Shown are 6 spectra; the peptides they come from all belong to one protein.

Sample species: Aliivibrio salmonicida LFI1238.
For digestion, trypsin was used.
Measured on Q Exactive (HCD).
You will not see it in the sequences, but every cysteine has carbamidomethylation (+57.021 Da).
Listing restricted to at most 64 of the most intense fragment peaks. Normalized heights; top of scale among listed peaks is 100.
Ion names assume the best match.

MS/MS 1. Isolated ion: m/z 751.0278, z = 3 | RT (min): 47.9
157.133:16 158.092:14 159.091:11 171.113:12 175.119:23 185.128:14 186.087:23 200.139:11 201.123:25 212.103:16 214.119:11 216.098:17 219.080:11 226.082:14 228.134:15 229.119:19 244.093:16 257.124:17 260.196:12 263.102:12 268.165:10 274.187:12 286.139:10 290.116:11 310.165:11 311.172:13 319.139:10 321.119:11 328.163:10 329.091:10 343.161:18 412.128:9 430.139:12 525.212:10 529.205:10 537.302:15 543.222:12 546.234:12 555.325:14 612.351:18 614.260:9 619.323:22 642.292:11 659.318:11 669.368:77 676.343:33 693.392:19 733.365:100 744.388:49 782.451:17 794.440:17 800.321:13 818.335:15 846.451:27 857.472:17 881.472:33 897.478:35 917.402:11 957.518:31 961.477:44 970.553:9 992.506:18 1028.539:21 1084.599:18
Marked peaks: 260.196 -> y2 | 537.302 -> y4 | 693.392 -> y6 | 794.440 -> y7 | 881.472 -> y8 | 1028.539 -> y9 | 186.087 -> b2 | 257.124 -> b3 | 328.163 -> b4 | 546.234 -> b6 | 659.318 -> b7 | 529.205 -> b6-NH3 | 642.292 -> b7-NH3 | 158.092 -> a2
ID: NAAAM(ox)ALFDSSQFSTGVNYIK
Estimated probability: 99%
Looks chimeric with: GFNVNLIPETLER [z=2] - 175.119 -> y1 | 319.139 -> b3 | 744.388 -> y6 | 857.472 -> y7 | 970.553 -> y8 | 1084.599 -> y9

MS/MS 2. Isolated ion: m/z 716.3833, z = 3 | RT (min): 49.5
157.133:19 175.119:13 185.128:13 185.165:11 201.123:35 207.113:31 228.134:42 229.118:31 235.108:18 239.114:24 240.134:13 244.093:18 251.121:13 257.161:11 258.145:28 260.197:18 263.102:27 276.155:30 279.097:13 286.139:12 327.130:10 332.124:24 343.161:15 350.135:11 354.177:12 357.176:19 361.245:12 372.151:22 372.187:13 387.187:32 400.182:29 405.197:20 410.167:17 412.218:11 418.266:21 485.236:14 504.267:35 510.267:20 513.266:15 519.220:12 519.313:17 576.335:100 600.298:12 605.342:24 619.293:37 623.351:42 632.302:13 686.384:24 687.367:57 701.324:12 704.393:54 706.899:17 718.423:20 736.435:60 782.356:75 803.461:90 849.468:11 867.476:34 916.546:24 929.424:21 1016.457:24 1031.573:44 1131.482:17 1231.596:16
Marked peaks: 260.197 -> y2 | 361.245 -> y3 | 418.266 -> y4 | 519.313 -> y5 | 576.335 -> y6 | 704.393 -> y7 | 803.461 -> y8 | 916.546 -> y9 | 1031.573 -> y10 | 228.134 -> b2 | 357.176 -> b3 | 485.236 -> b4 | 632.302 -> b5 | 1231.596 -> b12 | 201.123 -> y4-NH3++ | 686.384 -> y7-H2O | 687.367 -> y7-NH3 | 701.324 -> b6-H2O | 240.134 -> SLG-H2O internal | 258.145 -> SLG internal | 286.139 -> GLD internal | 343.161 -> GGLD internal | 372.151 -> NEQ internal | 519.220 -> NEQF internal
ID: INEQFSLGGGLDIVQGTGTLK
Estimated probability: 99%
Looks chimeric with: ALSHTLLMFDSFYDVEEK [z=3] - 185.128 -> b2 | 276.155 -> y2 | 405.197 -> y3 | 504.267 -> y4 | 510.267 -> b5 | 619.293 -> y5 | 623.351 -> b6 | 736.435 -> b7 | 782.356 -> y6 | 867.476 -> b8 | 929.424 -> y7 | 1016.457 -> y8 | 1131.482 -> y9

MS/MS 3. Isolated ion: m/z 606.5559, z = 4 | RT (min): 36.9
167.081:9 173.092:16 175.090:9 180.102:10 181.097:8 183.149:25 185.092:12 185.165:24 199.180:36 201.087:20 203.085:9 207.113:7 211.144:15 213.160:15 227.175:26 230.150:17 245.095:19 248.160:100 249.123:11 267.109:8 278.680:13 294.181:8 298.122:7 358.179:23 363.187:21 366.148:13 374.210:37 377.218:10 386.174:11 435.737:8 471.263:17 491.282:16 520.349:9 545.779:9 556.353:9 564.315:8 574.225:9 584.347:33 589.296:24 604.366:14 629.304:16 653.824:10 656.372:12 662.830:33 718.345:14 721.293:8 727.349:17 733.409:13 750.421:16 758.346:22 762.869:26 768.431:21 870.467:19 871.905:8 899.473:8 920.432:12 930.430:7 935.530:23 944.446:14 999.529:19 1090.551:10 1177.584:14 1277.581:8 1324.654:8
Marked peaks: 248.160 -> y2 | 363.187 -> y3 | 491.282 -> y4 | 604.366 -> y5 | 733.409 -> y6 | 870.467 -> y7 | 435.737 -> y7++ | 1090.551 -> y9 | 545.779 -> y9++ | 1177.584 -> y10 | 589.296 -> y10++ | 1324.654 -> y11 | 662.830 -> y11++ | 727.349 -> y12++ | 762.869 -> y13++ | 871.905 -> y15++ | 920.432 -> y16++ | 227.175 -> b2 | 374.210 -> b3 | 471.263 -> b4 | 584.347 -> b5 | 768.431 -> b7 | 899.473 -> b8 | 230.150 -> y2-H2O | 173.092 -> y3-H2O++ | 653.824 -> y11-H2O++ | 718.345 -> y12-H2O++ | 520.349 -> b5-CH4SO | 750.421 -> b7-H2O | 199.180 -> a2 | 556.353 -> a5 | 167.081 -> PS-H2O internal | 175.090 -> MA-CO internal | 183.149 -> PL-CO internal | 185.092 -> PS internal | 201.087 -> AE internal | 203.085 -> MA internal | 211.144 -> PL internal | 245.095 -> M(ox)P internal | 267.109 -> HE internal | 358.179 -> LM(ox)P internal
ID: LLM(ox)PLPSMAEFSGYHEIKDTK
Estimated probability: 99%

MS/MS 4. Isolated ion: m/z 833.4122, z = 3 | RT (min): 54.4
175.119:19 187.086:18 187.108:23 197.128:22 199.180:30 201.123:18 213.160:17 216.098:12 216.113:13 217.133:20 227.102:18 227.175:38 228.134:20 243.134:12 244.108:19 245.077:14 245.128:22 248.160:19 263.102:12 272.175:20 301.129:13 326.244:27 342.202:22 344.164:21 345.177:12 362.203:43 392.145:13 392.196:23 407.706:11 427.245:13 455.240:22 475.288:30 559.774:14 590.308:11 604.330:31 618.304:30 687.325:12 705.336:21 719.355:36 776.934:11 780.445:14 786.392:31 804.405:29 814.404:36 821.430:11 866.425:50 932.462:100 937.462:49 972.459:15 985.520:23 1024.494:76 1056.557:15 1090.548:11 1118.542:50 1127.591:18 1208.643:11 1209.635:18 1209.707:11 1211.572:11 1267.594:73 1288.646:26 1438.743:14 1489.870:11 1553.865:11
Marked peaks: 248.160 -> y2 | 362.203 -> y3 | 475.288 -> y4 | 604.330 -> y5 | 719.355 -> y6 | 866.425 -> y7 | 937.462 -> y8 | 1024.494 -> y9 | 1267.594 -> y11 | 455.240 -> b4 | 618.304 -> b5 | 705.336 -> b6 | 804.405 -> b7 | 932.462 -> b8 | 1118.542 -> b9 | 559.774 -> b9++ | 1288.646 -> b11 | 345.177 -> y3-NH3 | 687.325 -> b6-H2O | 344.164 -> b6-H2O++ | 786.392 -> b7-H2O | 427.245 -> a4 | 590.308 -> a5 | 1090.548 -> a9 | 187.108 -> SV internal | 216.098 -> NT internal | 216.113 -> GW-CO internal | 228.134 -> VQ internal | 243.134 -> EL internal | 244.108 -> GW internal | 245.077 -> DE internal | 263.102 -> FD internal | 301.129 -> HY internal | 392.145 -> FDE internal
ID: FAVHYSVQWIGWSAFDELNTK
Estimated probability: 99%

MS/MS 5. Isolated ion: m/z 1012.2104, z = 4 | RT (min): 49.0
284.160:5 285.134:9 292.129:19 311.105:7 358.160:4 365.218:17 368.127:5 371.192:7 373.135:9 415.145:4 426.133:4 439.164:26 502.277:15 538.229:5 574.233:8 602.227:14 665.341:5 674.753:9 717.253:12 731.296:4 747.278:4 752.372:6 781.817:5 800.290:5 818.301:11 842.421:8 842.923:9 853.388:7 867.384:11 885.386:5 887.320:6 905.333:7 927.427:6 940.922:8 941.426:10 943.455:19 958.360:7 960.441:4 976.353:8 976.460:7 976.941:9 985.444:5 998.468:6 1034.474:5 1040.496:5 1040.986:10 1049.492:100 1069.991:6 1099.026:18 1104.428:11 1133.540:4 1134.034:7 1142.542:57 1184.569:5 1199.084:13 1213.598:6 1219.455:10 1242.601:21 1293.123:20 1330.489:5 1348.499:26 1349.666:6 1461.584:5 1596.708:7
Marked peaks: 365.218 -> y3 | 502.277 -> y4 | 665.341 -> y5 | 752.372 -> y6 | 1213.598 -> y11 | 842.421 -> y14++ | 943.455 -> y16++ | 1049.492 -> y18++ | 1099.026 -> y19++ | 1142.542 -> y20++ | 1199.084 -> y21++ | 1242.601 -> y22++ | 1293.123 -> y23++ | 1349.666 -> y24++ | 292.129 -> b3 | 439.164 -> b4 | 602.227 -> b5 | 717.253 -> b6 | 818.301 -> b7 | 905.333 -> b8 | 1104.428 -> b10 | 1219.455 -> b11 | 1348.499 -> b12 | 1461.584 -> b13 | 1040.986 -> y18-NH3++ | 1133.540 -> y20-H2O++ | 1134.034 -> y20-NH3++ | 538.229 -> b5-CH4SO | 800.290 -> b7-H2O | 887.320 -> b8-H2O | 958.360 -> b9-H2O | 1330.489 -> b12-H2O | 574.233 -> a5 | 284.160 -> SVP internal | 285.134 -> HF internal | 311.105 -> YM(ox) internal | 358.160 -> DEL internal | 368.127 -> GYM(ox) internal | 373.135 -> QDE internal | 415.145 -> PDSD internal | 426.133 -> M(ox)YD internal | 842.923 -> y14++ isotope
ID: AGYM(ox)YDTSAQDELTSISVPDSDRQWLSGGFSYHFAK
Estimated probability: 99%

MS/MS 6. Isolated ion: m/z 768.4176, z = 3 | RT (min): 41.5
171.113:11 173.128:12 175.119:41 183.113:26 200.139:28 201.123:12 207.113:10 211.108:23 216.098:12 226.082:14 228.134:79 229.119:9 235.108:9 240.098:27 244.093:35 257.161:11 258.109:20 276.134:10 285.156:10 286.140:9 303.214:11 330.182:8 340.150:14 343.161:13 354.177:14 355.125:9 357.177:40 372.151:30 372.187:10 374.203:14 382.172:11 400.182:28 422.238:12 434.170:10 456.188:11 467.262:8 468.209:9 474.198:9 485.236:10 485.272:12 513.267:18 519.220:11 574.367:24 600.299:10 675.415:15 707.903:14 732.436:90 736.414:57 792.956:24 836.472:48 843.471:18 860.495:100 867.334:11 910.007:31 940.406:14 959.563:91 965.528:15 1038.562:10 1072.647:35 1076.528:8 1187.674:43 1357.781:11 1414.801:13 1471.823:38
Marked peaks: 175.119 -> y1 | 303.214 -> y2 | 574.367 -> y5 | 675.415 -> y6 | 732.436 -> y7 | 860.495 -> y8 | 959.563 -> y9 | 1072.647 -> y10 | 1187.674 -> y11 | 1357.781 -> y13 | 1414.801 -> y14 | 707.903 -> y14++ | 1471.823 -> y15 | 736.414 -> y15++ | 792.956 -> y16++ | 836.472 -> y17++ | 910.007 -> y18++ | 1038.562 -> y20++ | 228.134 -> b2 | 357.177 -> b3 | 485.236 -> b4 | 843.471 -> y8-NH3 | 422.238 -> y8-NH3++ | 965.528 -> y19-NH3++ | 211.108 -> b2-NH3 | 340.150 -> b3-NH3 | 468.209 -> b4-NH3 | 200.139 -> a2 | 171.113 -> LG internal | 173.128 -> SL-CO internal | 183.113 -> SL-H2O internal | 201.123 -> SL internal | 207.113 -> FS-CO internal | 216.098 -> GTG internal | 226.082 -> NE-H2O internal | 229.119 -> LD internal | 235.108 -> FS internal | 240.098 -> EQ-H2O internal | 244.093 -> NE internal | 258.109 -> EQ internal | 276.134 -> QF internal | 285.156 -> VQG internal | 286.140 -> GLD internal | 343.161 -> GGLD internal | 372.151 -> NEQ internal | 519.220 -> NEQF internal
ID: INEQFSLGGGLDIVQGTGTLKR
Estimated probability: 99%

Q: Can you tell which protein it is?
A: Outer membrane protein transport protein (VSAL_I2269, B6EJ27).

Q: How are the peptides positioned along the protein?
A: NAAAMALFDSSQFSTGVNYIK (58-78), INEQFSLGGGLDIVQGTGTLK (168-188), INEQFSLGGGLDIVQGTGTLKR (168-189), LLMPLPSMAEFSGYHEIKDTK (260-280), FAVHYSVQWIGWSAFDELNTK (281-301), AGYMYDTSAQDELTSISVPDSDRQWLSGGFSYHFAK (333-368).

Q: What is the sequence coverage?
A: 121 out of 415 residues (29%).